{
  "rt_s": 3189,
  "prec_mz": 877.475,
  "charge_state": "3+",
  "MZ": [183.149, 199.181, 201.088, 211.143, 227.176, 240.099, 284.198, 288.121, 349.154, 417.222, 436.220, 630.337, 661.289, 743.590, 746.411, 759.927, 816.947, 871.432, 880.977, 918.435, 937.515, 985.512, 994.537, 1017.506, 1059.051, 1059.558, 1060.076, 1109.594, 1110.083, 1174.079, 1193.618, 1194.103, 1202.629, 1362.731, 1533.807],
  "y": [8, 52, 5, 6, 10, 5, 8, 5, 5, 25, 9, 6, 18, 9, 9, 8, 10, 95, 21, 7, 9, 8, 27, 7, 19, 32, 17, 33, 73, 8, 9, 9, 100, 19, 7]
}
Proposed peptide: LIGETENLQNRPPALIPIEDNAGR (confidence 99%)
Mods: none
Molecular formula: C113H188N34O38
Bond coverage: 14 of 23
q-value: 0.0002
Source protein: Acetylornithine deacetylase (argE, P54638)
Protein positions: 22-45
Order not fixed by the main ion series: P12-A14, P17-I18, E19-D20, N21-R24
Assigned peaks: internal IP-CO at 183.15, a2 at 199.18, internal IP at 211.14, b2 at 227.18, b3 at 284.20, internal GET at 288.12, y4 at 417.22, y8^2 at 436.22, y6 at 661.29, y14^2 at 759.93, y15^2 at 816.95, y8 at 871.43, y16^2 at 880.98, y17^2 at 937.52, y18^2 at 994.54, y19^2 at 1059.05, y19^2 iso1 at 1059.56, y20^2 at 1109.59, y22-H2O^2 at 1193.62, y22-NH3^2 at 1194.10, y22^2 at 1202.63, y13 at 1362.73, b14 at 1533.81

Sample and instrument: The sample material stems from Dictyostelium discoideum. Proteins were cut into peptides with trypsin. Instrument = Q Exactive; fragmentation = HCD.